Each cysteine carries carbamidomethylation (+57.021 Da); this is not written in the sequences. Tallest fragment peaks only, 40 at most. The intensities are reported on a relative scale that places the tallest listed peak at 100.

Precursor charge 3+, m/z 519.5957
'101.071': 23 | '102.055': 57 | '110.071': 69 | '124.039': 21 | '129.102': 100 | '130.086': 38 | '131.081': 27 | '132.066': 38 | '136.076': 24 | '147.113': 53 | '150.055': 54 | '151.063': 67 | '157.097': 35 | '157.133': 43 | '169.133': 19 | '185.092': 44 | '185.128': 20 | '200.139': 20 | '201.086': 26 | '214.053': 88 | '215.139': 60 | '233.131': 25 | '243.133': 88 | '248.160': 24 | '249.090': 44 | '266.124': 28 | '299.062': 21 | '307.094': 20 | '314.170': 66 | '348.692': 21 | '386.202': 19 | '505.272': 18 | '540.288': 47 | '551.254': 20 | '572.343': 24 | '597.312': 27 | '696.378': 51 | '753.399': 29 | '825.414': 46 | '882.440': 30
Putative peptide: no reliable match
Neutral mass: 1555.765 Da

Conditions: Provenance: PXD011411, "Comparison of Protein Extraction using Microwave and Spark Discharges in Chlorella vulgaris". Source species: Chlorella vulgaris. Digestion was done with trypsin. Run on Q Exactive, fragmented with HCD.